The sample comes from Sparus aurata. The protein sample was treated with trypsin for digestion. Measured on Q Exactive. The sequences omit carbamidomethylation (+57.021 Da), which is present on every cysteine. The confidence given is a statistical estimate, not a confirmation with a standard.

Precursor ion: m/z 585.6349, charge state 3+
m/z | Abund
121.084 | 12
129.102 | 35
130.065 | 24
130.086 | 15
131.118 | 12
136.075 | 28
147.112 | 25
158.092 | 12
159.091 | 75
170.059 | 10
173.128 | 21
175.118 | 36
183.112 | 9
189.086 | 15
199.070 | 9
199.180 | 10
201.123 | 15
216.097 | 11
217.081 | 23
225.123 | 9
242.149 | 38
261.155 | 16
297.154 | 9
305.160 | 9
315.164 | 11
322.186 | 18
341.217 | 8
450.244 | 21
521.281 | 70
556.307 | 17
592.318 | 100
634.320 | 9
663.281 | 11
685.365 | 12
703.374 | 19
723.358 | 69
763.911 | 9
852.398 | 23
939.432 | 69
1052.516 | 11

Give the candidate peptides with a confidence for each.
LQVNTFISEMAAQFR, secure

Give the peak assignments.
158.092 [y1-NH3+], 173.128 [internal IS-CO], 175.118 [y1+], 183.112 [internal IS-H2O], 189.086 [internal SE-CO], 199.070 [internal SE-H2O], 201.123 [internal IS], 216.097 [internal NT], 217.081 [internal SE], 225.123 [b2-NH3+], 242.149 [b2+], 297.154 [internal VNT-H2O], 305.160 [y2-NH3+], 315.164 [internal VNT], 322.186 [y2+], 341.217 [b3+], 450.244 [y3+], 521.281 [y4+], 556.307 [b5+], 592.318 [y5+], 685.365 [b6-H2O+], 703.374 [b6+], 723.358 [y6+], 852.398 [y7+], 939.432 [y8+], 1052.516 [y9+]

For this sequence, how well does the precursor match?
Theoretical m/z 585.6347; mass error +0.4 ppm.